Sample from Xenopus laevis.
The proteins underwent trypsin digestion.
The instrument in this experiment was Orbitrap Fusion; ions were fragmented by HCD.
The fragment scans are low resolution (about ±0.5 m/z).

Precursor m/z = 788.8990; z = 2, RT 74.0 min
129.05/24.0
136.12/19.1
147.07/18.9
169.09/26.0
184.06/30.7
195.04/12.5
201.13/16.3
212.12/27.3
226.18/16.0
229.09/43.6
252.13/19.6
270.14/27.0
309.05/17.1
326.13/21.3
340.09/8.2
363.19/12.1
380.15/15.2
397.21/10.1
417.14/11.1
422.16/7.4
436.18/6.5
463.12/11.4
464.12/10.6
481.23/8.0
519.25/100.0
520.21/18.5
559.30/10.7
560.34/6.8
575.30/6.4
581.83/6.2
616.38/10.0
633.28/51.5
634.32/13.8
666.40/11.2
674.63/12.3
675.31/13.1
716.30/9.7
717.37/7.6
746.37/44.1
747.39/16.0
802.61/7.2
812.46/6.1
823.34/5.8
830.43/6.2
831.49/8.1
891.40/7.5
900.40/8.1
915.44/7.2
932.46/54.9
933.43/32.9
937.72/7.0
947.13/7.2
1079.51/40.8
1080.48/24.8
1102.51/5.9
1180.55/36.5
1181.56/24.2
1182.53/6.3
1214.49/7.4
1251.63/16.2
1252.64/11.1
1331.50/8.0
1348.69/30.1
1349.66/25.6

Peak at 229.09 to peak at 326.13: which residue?
The spacing comes out at 97.04. That corresponds to proline (P), residue mass 97.05.

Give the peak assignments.
y1 147.07; y3 422.16; y4 519.25; y5 633.28; y6 746.37; y7 932.46; y8 1079.51; y9 1180.55; y10 1251.63; y11 1348.69; y11++ 675.31; b2 229.09; b3 326.13; b4 397.21; y1-H2O 129.05; y7-NH3 915.44; y9-H2O++ 581.83; y11-NH3 1331.50; b2-NH3 212.12; b3-NH3 309.05; b4-NH3 380.15; b5-NH3 481.23; a2 201.13; y4 13C 520.21; y5 13C 634.32; y6 13C 747.39; y7 13C 933.43; y8 13C 1080.48; y9 13C 1181.56; y10 13C 1252.64; y11 13C 1349.66

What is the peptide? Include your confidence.
NNPATFWINPQFK
ID confidence: 0.99

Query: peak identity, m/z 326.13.
Assignment for m/z 326.13: b3, i.e. the first 3 residues (NNP), charge 1+.

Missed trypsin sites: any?
Zero.